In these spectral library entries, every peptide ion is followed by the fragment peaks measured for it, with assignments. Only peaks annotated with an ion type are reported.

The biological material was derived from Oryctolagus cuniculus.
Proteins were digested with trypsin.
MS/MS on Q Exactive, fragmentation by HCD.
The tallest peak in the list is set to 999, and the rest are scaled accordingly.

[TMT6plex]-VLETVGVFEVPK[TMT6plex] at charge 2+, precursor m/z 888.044
120.081	88	immonium F
230.170	663	intact tag
277.118	52	internal-FE
301.243	202	a1
329.238	288	b1
376.275	114	y1
442.323	172	b2
473.328	999	y2
543.368	35	a3
571.365	248	b3
572.396	86	y3
644.416	36	a4
672.413	227	b4
701.438	46	y4
743.487	42	a5
753.470	41	b5-H2O
771.478	117	b5
828.503	291	b6
848.507	82	y5
927.569	187	b7
1004.595	53	y7
1074.640	57	b8
1203.688	151	b9
1302.753	53	b10
1446.839	32	y11
P(correct): 0.99

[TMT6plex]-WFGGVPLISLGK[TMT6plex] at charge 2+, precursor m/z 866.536
211.143	60	internal-PL
230.170	999	intact tag
376.276	185	y1
388.254	105	a1
416.250	335	b1
433.298	277	y2
535.322	50	a2
546.380	103	y3
563.317	119	b2
620.338	74	b3
633.415	216	y4
677.360	357	b4
746.495	82	y5
748.432	258	a5
776.429	321	b5
956.633	378	y7
986.564	81	b7
P(correct): 0.99